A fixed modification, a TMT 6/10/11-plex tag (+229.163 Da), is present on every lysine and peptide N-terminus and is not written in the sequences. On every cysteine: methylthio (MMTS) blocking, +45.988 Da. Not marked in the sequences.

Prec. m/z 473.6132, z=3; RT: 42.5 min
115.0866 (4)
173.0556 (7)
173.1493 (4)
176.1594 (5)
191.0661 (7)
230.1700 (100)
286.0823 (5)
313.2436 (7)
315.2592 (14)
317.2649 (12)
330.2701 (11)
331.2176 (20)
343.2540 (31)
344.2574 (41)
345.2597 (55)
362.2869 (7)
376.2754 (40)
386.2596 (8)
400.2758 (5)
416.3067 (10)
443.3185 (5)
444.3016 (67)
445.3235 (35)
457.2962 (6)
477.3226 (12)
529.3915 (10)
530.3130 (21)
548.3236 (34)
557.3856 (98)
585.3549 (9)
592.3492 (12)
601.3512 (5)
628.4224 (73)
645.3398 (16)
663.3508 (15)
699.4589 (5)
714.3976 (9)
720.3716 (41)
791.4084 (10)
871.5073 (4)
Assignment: TLLAAGDKDG
ID confidence: 0.99
Other contenders: none
Mods: only the fixed ones; Share of listed intensity explained: 62%; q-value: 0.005; Protein match: Parvalbumin alpha (Pvalb, P32848); Position in protein: 85-94; Peptide ends: one end was not made by the enzyme; Residues the ladder does not order: D9-G10
Peak labels: {"191.07": "y2", "548.32": "y3", "663.35": "y4", "720.37": "y5", "791.41": "y6", "331.22": "b1", "444.30": "b2", "557.39": "b3", "628.42": "b4", "699.46": "b5", "871.51": "b7", "173.06": "y2-18", "530.31": "y3-18", "645.34": "y4-18", "416.31": "a2", "529.39": "a3", "601.35": "AGDK internal", "230.17": "intact tag"}

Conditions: Organism: Mus musculus. The sample: strain: C57BL/6J; material: quadriceps muscle; extract: TiO2 phosphopeptide enrichment (acetyl-lysine flow-through); sex: male; mixed groups: young, aged, aged + Corylin, pooled reference. The peptides come from proteins digested with trypsin. Data were collected on Orbitrap Fusion Lumos.